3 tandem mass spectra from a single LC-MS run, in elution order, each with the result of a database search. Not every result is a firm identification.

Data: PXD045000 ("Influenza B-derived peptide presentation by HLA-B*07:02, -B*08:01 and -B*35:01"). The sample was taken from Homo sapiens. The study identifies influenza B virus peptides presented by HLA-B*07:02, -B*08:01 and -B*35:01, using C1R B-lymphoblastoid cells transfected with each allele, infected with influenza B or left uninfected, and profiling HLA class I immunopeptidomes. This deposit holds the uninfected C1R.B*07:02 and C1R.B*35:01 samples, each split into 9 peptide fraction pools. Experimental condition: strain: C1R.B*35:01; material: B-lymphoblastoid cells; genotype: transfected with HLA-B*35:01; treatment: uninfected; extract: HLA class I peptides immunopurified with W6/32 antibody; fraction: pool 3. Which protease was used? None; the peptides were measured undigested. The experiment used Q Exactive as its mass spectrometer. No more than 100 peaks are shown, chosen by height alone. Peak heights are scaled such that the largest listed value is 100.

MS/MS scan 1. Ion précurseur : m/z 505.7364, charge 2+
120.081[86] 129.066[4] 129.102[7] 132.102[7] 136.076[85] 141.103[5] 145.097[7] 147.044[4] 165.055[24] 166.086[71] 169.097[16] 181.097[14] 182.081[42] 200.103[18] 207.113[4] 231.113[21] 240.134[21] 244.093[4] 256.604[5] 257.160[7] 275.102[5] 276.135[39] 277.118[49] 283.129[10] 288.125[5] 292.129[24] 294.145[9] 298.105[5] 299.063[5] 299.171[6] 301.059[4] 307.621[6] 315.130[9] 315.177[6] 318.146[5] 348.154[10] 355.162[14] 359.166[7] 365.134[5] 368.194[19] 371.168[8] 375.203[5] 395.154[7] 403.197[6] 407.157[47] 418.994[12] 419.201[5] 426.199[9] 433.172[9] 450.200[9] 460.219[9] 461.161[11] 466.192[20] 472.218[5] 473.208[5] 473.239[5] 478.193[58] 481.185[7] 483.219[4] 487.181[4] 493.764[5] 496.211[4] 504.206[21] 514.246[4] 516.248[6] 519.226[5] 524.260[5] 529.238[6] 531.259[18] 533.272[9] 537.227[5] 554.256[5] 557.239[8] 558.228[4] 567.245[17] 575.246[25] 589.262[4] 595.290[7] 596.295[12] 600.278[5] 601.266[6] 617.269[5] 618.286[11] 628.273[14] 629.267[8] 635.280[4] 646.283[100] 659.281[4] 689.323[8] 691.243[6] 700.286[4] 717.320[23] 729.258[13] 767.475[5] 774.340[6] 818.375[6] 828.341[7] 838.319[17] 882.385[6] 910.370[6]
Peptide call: YQDAPAAQF - fairly high, 95%
What each peak is:
166.086: y1
294.145: y2
533.272: y5
292.129: b2
407.157: b3
478.193: b4
575.246: b5
646.283: b6
717.320: b7
276.135: y2-H2O
277.118: y2-NH3
348.154: y3-NH3
516.248: y5-NH3
275.102: b2-NH3
557.239: b5-H2O
628.273: b6-H2O
450.200: a4
618.286: a6
689.323: a7
141.103: int(AP-CO)
169.097: int(AP)
200.103: int(AQ)
240.134: int(APA)
244.093: int(QD)
315.130: int(QDA)
355.162: int(DAPA)
368.194: int(PAAQ)
120.081: immonium F
136.076: immonium Y

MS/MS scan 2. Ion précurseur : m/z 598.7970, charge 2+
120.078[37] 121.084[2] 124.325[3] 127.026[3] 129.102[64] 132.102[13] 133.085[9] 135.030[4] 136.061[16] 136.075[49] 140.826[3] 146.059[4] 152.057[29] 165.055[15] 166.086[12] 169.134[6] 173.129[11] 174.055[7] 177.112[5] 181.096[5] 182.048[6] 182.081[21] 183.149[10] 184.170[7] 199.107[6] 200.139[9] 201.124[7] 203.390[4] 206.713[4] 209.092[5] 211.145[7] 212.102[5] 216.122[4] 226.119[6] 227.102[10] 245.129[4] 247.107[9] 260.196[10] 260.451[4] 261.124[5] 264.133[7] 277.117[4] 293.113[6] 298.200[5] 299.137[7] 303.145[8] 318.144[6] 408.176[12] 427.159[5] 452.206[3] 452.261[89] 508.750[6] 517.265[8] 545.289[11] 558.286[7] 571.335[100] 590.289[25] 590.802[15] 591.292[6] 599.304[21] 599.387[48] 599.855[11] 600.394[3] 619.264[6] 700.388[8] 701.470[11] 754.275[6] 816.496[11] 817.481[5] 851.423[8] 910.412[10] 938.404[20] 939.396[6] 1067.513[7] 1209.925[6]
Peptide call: not identified

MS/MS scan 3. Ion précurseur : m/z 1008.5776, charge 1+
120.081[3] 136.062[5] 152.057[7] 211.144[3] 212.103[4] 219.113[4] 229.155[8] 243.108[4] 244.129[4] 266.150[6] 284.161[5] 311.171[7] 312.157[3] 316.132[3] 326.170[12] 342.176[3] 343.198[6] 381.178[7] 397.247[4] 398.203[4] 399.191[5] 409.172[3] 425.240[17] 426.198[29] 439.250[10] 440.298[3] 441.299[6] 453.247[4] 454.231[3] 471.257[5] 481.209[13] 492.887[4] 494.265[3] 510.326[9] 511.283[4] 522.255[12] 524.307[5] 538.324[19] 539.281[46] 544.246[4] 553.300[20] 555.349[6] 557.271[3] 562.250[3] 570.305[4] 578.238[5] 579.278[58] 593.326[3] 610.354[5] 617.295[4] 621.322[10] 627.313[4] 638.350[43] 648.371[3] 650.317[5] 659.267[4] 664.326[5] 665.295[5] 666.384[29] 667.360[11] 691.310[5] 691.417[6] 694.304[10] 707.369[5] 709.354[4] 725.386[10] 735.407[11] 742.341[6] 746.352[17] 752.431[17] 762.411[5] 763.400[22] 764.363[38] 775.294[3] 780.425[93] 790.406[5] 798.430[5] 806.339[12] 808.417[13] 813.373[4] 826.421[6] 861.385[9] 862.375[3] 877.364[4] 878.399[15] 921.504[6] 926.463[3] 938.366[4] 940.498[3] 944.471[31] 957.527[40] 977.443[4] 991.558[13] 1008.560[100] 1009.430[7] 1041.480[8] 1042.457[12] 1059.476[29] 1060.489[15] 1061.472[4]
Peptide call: LDPVLQNPL - fairly high, 90%
What each peak is:
229.155: y2
343.198: y3
471.257: y4
326.170: b3
425.240: b4
538.324: b5
666.384: b6
780.425: b7
211.144: y2-H2O
453.247: y4-H2O
454.231: y4-NH3
648.371: b6-H2O
762.411: b7-H2O
763.400: b7-NH3
397.247: a4
510.326: a5
752.431: a7
312.157: int(DPV)